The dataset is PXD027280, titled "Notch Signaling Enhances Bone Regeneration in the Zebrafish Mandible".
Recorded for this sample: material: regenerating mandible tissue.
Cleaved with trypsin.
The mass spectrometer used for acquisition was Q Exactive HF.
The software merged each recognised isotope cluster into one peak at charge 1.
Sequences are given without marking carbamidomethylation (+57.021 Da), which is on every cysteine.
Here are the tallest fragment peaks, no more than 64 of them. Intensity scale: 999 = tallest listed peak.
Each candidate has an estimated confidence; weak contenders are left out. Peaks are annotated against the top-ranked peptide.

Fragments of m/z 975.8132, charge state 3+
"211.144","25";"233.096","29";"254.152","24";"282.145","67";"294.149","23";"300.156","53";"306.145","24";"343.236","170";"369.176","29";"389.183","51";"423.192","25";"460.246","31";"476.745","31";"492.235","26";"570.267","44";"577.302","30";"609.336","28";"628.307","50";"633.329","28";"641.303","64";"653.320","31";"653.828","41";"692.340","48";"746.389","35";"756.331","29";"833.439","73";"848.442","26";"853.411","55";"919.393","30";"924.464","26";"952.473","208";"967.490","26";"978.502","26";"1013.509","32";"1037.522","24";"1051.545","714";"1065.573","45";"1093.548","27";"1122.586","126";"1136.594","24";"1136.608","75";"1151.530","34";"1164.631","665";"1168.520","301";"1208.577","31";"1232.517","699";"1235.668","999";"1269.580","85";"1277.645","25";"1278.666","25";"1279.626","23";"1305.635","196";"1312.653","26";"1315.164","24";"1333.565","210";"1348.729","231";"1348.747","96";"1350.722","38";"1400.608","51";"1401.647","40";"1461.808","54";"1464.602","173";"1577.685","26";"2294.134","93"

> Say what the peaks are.
1235.668 b12, 1051.545 b10, 1232.517 y10, 1164.631 b11, 1168.520 y10-CH4SO, 1333.565 y11, 952.473 b9, 1464.602 y12, 1348.747 b13, 641.303 y5, 853.411 b8, 1400.608 y12-CH4SO, 570.267 y4, 476.745 b9^2, 577.302 y5-CH4SO, 919.393 y7, 756.331 y6, 233.096 MT internal, 609.336 b6, 1577.685 y13, 423.192 y3, 254.152 b3-H2O, 294.149 y2

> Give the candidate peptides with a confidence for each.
{"ALSSHLEDVVLALLMTPSEYDAFEM(ox)K": "99%"}

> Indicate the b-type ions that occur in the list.
b6, b8, b9, b10, b11, b12 and b13.

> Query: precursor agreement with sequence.
Calculated m/z 975.8135 implies an error of -0.3 ppm.